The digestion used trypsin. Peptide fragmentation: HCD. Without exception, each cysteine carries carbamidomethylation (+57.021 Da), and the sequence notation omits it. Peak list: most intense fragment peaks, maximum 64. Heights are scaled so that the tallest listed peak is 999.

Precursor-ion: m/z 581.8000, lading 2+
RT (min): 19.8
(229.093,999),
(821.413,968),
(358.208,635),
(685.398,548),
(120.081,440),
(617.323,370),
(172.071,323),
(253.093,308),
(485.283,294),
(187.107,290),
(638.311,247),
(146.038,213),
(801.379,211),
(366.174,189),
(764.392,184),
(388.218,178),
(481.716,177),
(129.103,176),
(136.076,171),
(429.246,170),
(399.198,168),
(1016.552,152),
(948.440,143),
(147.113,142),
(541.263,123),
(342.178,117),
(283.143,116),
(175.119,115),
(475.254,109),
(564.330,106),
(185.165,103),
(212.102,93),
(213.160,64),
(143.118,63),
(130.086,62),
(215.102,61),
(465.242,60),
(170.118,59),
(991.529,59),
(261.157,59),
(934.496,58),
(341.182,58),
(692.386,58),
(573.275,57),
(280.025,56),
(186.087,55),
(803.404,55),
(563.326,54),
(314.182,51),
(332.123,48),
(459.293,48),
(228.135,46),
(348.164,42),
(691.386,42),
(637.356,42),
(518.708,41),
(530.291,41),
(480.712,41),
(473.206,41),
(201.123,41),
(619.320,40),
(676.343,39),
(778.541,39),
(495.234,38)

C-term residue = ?
Lysine, K.

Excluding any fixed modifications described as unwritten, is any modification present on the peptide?
Yes: carbamylation on the N-terminus.

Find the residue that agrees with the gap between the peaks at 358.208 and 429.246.
gap=71.038; residue=alanine (A); residue mass=71.037

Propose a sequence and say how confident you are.
1) (carb)-GAGLGFSTAPNK 0.90

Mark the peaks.
120.081 [immonium F] | 129.103 [y_1-H2O] | 130.086 [y_1-NH3] | 147.113 [y_1] | 172.071 [b_2] | 212.102 [internal PN] | 228.135 [internal GLG] | 229.093 [b_3] | 261.157 [y_2] | 314.182 [a_4] | 341.182 [y_3-NH3] | 342.178 [b_4] | 358.208 [y_3] | 399.198 [b_5] | 429.246 [y_4] | 530.291 [y_5] | 617.323 [y_6] | 764.392 [y_7] | 803.404 [y_8-H2O] | 821.413 [y_8] | 934.496 [y_9] | 991.529 [y_10]

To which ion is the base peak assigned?
That's b_3 at m/z 229.093, in other words the first 3 residues (GAG), charge 1+.

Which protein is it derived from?
Lysine-rich nucleolar protein 1 (KNOP1, Q1ED39), residues 431 to 442.